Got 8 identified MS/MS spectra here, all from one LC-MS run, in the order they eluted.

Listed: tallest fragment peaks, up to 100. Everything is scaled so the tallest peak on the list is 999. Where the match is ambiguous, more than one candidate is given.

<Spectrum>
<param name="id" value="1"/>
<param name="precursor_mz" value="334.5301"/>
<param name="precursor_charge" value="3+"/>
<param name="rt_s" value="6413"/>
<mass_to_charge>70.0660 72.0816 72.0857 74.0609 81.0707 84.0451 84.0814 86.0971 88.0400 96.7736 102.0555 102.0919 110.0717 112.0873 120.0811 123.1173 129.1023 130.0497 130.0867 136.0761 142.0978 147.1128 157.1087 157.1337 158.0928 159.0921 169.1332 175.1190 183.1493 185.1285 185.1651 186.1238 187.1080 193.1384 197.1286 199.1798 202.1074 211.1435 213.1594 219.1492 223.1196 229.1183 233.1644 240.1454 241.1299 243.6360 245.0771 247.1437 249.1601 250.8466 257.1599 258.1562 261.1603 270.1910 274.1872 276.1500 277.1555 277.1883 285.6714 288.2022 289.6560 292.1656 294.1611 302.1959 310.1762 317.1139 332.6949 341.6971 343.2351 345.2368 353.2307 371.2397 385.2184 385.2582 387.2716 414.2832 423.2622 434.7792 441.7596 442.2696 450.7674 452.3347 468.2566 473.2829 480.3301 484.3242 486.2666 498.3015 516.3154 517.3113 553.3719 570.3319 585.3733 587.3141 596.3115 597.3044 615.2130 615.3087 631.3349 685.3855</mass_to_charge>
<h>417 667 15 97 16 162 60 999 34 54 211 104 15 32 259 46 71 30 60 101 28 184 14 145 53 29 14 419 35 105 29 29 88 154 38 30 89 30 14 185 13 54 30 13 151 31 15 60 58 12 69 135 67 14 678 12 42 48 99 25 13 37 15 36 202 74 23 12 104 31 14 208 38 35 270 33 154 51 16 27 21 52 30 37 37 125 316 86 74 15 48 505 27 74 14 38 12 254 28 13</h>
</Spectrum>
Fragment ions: y1 (175.1190); y2 (288.2022); y3 (387.2716); y4 (516.3154); y7++ (450.7674); b2 (258.1562); b4 (486.2666); b4++ (243.6360); b5 (615.3087); y1-H2O (157.1087); y1-NH3 (158.0928); y2-H2O (270.1910); y4-H2O (498.3015); y7-H2O++ (441.7596); b2-H2O (240.1454); b2-NH3 (241.1299); b4-H2O (468.2566); b5-H2O (597.3044); a1 (74.0609); a5 (587.3141); internal RDL (385.2184); immonium V (72.0816); immonium E-H2O (84.0451); immonium L/I (86.0971); immonium D (88.0400); immonium E (102.0555); immonium R-NH3 (112.0873)
Putative IDs:
* TRDLEVLR (confidence 90%)
* TRLDEVLR (confidence 5%)

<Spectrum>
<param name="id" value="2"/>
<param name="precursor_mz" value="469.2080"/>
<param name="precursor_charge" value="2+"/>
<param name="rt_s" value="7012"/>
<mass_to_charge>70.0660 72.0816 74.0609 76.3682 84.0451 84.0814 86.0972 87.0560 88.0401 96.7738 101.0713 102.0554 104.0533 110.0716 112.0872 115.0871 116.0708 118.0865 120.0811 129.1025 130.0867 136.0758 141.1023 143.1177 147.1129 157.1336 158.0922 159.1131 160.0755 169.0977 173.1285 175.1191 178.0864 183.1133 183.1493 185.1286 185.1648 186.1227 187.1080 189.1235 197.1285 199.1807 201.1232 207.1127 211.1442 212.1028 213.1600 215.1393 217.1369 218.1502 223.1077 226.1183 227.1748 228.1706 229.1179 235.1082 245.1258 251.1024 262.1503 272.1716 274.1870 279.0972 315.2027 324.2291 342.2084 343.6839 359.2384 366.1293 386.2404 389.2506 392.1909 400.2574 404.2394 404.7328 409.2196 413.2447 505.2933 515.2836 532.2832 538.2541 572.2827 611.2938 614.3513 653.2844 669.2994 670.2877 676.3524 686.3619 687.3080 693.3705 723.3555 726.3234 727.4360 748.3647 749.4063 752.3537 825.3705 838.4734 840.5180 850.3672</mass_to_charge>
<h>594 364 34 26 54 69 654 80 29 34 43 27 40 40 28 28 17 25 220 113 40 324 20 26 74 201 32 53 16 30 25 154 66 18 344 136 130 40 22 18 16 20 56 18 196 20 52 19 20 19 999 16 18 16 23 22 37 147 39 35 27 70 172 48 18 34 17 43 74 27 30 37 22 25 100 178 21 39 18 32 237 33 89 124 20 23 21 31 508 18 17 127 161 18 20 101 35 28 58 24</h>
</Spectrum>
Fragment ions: y1 (175.1191); y2 (262.1503); y3 (409.2196); y4 (572.2827); y5 (687.3080); y6 (850.3672); b2 (251.1024); b3 (366.1293); y1-NH3 (158.0922); y2-NH3 (245.1258); y3-NH3 (392.1909); y5-H2O (669.2994); y5-NH3 (670.2877); a2 (223.1077); immonium D (88.0401); immonium R-NH3 (112.0872); immonium F (120.0811); immonium Y (136.0758)
Putative IDs:
* SYDYFSR (confidence 99%)

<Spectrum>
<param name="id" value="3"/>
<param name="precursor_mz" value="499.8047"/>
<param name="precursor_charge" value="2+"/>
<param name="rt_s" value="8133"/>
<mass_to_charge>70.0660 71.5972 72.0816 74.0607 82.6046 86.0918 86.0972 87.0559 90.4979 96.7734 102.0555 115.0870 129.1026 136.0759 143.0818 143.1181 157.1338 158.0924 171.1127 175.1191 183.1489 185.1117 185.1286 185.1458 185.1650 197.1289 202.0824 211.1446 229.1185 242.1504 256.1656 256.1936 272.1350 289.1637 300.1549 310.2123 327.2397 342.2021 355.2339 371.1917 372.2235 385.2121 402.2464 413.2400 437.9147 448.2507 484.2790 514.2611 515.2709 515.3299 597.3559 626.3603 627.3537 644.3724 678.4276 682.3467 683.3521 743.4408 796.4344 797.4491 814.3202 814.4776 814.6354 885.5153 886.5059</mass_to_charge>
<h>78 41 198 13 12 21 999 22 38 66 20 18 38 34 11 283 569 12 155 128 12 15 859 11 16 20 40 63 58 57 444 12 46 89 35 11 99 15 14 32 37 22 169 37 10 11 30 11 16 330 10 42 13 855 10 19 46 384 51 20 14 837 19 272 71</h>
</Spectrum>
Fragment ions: y1 (175.1191); y2 (289.1637); y3 (402.2464); y4 (515.3299); y5 (644.3724); y6 (743.4408); y6++ (372.2235); y7 (814.4776); y8 (885.5153); b2 (185.1286); b3 (256.1656); b4 (355.2339); b5 (484.2790); b6 (597.3559); y1-NH3 (158.0924); y2-NH3 (272.1350); y5-H2O (626.3603); y7-NH3 (797.4491); a2 (157.1338); a4 (327.2397); internal AA-CO (115.0870); internal AA (143.0818); internal AV-CO (143.1181); internal AV (171.1127); internal VE (229.1185); internal AAV (242.1504); internal AVE (300.1549); internal VEL (342.2021); internal AAVE (371.1917); internal AVEL (413.2400); immonium V (72.0816); immonium L/I (86.0972); immonium N (87.0559); immonium E (102.0555)
Putative IDs:
* LAAVELINR (confidence 99%)

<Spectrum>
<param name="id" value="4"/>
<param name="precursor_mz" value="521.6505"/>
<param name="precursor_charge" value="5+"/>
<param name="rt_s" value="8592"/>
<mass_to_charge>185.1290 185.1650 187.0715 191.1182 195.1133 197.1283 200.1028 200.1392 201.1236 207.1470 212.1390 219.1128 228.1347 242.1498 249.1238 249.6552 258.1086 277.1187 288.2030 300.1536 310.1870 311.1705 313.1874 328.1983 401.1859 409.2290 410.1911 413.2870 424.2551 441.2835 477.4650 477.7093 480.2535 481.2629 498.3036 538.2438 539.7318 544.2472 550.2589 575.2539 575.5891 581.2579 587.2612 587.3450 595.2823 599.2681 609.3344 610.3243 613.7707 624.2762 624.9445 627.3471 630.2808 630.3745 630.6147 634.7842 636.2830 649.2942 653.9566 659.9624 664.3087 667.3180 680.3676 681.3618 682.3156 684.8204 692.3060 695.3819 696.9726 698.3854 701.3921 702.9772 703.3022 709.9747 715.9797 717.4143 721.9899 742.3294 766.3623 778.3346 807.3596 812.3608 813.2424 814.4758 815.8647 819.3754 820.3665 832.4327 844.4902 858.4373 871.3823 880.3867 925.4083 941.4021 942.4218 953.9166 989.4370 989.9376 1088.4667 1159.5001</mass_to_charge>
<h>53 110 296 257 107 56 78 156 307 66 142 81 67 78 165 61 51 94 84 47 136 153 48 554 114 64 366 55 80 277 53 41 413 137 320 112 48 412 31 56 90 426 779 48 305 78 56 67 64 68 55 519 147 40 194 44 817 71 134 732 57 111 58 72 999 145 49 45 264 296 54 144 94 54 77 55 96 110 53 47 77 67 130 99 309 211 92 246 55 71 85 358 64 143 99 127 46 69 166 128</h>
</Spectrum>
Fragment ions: y4 (480.2535); y5 (595.2823); y6 (682.3156); y7 (819.3754); y7++ (410.1911); y11++ (684.8204); y12++ (742.3294); y13++ (815.8647); y13+++ (544.2472); y14++ (880.3867); y14+++ (587.2612); y15++ (953.9166); y15+++ (636.2830); y16++ (989.4370); y16+++ (659.9624); y17+++ (702.9772); y18+++ (721.9899); b2 (200.1392); b3 (328.1983); b4 (441.2835); b5 (498.3036); b5++ (249.6552); b6 (627.3471); b7 (698.3854); y6-H2O (664.3087); y7-H2O++ (401.1859); y13-NH3++ (807.3596); y14-H2O++ (871.3823); b3-H2O (310.1870); b3-NH3 (311.1705); b4-NH3 (424.2551); b4-H2O++ (212.1390); b6-H2O (609.3344); b6-NH3 (610.3243); b7-H2O (680.3676); b7-NH3 (681.3618); a4 (413.2870); internal GE (187.0715); internal AF-CO (191.1182); internal AQ (200.1028); internal AF (219.1128); internal QL (242.1498); internal TF (249.1238); internal GEA (258.1086); internal FE (277.1187); internal LGE (300.1536); internal AQL (313.1874); internal RETY (550.2589); y16++ iso1 (989.9376)
Putative IDs:
* KAQLGEAFEFDRETYHSDGTFR (confidence 99%)

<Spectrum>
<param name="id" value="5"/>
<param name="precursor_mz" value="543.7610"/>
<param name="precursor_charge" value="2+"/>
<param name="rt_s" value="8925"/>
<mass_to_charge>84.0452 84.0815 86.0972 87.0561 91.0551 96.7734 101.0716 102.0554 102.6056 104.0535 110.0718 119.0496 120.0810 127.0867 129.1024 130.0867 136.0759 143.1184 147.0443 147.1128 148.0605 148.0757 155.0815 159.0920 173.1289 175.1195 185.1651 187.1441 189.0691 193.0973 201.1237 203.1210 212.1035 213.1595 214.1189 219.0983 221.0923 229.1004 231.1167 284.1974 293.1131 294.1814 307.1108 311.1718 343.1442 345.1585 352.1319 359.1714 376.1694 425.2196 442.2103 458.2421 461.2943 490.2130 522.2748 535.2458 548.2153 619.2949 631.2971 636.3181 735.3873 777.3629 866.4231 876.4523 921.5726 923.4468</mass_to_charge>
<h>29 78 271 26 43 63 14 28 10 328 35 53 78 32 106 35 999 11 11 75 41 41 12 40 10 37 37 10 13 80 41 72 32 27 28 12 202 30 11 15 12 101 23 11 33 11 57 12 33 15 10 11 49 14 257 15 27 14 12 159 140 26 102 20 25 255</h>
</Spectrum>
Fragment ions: y1 (147.1128); y2 (294.1814); y3 (425.2196); y4 (522.2748); y5 (636.3181); y6 (735.3873); y7 (866.4231); y8 (923.4468); b2 (221.0923); b3 (352.1319); y1-H2O (129.1024); y1-NH3 (130.0867); y5-NH3 (619.2949); b5-NH3 (548.2153); a2 (193.0973); p-NH3++ (535.2458); internal GM (189.0691); internal MV-CO (203.1210); internal NP (212.1035); internal VN (214.1189); internal PM (229.1004); internal MV (231.1167); internal VNP (311.1718); internal NPM (343.1442); internal MVN (345.1585); internal PMF (376.1694); internal MVNP (442.2103); internal NPMF (490.2130); immonium K-NH3 (84.0815); immonium N (87.0561); immonium M (104.0535); immonium F (120.0810); immonium Y (136.0759)
Putative IDs:
* YGMVNPMFK (confidence 99%)

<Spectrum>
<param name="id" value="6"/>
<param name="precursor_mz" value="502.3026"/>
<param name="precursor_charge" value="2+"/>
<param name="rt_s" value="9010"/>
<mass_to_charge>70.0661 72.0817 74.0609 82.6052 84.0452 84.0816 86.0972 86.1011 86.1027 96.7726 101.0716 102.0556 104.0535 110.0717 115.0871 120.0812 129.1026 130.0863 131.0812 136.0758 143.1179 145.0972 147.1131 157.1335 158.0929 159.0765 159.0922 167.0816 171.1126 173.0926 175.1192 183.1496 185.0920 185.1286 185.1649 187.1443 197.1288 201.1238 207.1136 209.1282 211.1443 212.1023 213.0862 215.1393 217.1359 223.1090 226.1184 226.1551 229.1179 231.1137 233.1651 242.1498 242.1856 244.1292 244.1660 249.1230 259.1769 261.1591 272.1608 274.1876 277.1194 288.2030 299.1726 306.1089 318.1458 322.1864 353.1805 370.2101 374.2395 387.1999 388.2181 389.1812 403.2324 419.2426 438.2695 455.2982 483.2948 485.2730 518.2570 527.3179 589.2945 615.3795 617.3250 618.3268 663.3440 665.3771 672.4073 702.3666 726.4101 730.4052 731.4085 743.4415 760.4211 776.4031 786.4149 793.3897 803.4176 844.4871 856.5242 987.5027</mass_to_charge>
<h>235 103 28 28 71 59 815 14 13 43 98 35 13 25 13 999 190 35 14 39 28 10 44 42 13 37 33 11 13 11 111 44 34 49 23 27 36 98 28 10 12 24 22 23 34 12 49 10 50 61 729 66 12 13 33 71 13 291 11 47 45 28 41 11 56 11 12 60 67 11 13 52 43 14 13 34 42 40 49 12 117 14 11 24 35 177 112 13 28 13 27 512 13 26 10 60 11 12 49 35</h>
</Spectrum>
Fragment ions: y1 (147.1131); y3 (374.2395); y5 (615.3795); y6 (672.4073); y8 (856.5242); b2 (261.1591); b7 (743.4415); y1-H2O (129.1026); y1-NH3 (130.0863); y2-NH3 (244.1292); y4-NH3 (485.2730); b7-NH3 (726.4101); a2 (233.1651); internal GL-CO (143.1179); internal LA-CO (157.1335); internal GL (171.1126); internal LA (185.1286); internal LQ (242.1498); internal GLQ (299.1726); internal AGLQ (370.2101); immonium Q-NH3 (84.0452); immonium K-NH3 (84.0816); immonium L/I (86.0972); immonium Q (101.0716); immonium F (120.0812)
Putative IDs:
* FLAGLQLNK (confidence 99%)

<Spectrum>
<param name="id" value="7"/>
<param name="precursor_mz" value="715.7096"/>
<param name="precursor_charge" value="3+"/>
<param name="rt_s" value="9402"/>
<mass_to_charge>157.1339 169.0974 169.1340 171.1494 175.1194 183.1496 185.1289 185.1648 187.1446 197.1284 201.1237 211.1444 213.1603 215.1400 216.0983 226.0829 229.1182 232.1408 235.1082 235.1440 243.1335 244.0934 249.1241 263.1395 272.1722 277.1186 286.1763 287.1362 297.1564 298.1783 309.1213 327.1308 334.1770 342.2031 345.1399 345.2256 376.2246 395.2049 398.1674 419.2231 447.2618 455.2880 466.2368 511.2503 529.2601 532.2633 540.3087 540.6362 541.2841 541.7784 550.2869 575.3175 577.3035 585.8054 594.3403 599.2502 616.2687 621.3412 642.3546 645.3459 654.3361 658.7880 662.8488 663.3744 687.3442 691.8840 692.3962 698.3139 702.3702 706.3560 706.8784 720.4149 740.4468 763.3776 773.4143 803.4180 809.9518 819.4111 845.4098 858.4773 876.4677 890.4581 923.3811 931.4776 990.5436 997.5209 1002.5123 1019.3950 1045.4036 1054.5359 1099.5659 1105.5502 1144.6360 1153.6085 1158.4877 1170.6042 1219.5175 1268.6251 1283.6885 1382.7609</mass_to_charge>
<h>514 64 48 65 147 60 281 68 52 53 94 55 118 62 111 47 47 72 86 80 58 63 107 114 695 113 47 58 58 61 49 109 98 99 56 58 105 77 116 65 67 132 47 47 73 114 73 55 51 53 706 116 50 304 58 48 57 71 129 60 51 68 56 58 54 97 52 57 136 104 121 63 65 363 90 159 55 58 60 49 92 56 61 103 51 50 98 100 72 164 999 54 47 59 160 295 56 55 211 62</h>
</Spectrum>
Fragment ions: y1 (175.1194); y2 (232.1408); y3 (395.2049); y4 (532.2633); y5 (645.3459); y6 (702.3702); y7 (803.4180); y8 (931.4776); y8++ (466.2368); y9 (1002.5123); y10 (1099.5659); y10++ (550.2869); y11 (1170.6042); y11++ (585.8054); y12 (1283.6885); y13 (1382.7609); y13++ (691.8840); y14++ (773.4143); y18+++ (654.3361); b2 (185.1289); b5 (529.2601); y10-H2O++ (541.2841); y10-NH3++ (541.7784); b5-H2O (511.2503); b8-NH3 (845.4098); a2 (157.1339); a3 (286.1763); internal AP (169.0974); internal VL-CO (185.1648); internal VL (213.1603); internal IE-CO (215.1400); internal NT (216.0983); internal EN-H2O (226.0829); internal AY (235.1082); internal YV-CO (235.1440); internal IE (243.1335); internal EN (244.0934); internal YV (263.1395); internal NTA (287.1362); internal PAQ (297.1564); internal ENT-H2O (327.1308); internal AYV (334.1770); internal ENT (345.1399); internal YVL (376.2246); internal AYVL (447.2618)
Putative IDs:
* AIENTAYVLAPAQTGLHYGR (confidence 99%)

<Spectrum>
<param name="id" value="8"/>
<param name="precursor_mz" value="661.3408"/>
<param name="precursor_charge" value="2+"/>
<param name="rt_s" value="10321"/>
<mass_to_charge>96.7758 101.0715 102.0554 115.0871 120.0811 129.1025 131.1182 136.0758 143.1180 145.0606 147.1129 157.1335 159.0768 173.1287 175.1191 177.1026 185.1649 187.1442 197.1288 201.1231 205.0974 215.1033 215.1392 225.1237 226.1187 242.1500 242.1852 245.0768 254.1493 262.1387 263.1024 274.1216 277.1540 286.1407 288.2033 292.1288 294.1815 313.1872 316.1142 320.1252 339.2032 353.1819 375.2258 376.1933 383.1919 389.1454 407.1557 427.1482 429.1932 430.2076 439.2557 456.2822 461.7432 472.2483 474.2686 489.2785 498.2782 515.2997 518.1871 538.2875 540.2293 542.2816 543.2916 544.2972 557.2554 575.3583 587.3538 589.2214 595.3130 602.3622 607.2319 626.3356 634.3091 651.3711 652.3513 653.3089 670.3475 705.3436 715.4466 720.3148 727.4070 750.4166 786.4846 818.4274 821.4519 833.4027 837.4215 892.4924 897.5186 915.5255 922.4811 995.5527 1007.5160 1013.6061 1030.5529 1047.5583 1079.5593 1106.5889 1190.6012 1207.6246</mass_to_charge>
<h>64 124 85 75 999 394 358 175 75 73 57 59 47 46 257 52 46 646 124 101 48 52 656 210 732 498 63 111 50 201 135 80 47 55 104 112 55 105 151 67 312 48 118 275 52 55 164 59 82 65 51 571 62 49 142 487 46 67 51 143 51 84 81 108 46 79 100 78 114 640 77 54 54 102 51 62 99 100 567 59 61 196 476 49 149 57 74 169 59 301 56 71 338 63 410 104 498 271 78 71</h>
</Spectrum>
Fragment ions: y1 (175.1191); y3 (376.1933); y4 (489.2785); y5 (602.3622); y6 (715.4466); y7 (786.4846); y8 (915.5255); y9 (1030.5529); b2 (145.0606); b3 (292.1288); b4 (407.1557); b6 (607.2319); b7 (720.3148); b8 (833.4027); y4-NH3 (472.2483); y8-H2O (897.5186); b3-H2O (274.1216); b4-H2O (389.1454); b5-H2O (518.1871); b6-H2O (589.2214); internal DEA (316.1142); internal GFD (320.1252); immonium E (102.0554); immonium F (120.0811)
Putative IDs:
* SGFDEALLLNSR (confidence 99%)

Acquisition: The enzyme used for digestion was trypsin. MS2 spectra: HCD, acquired on Q Exactive.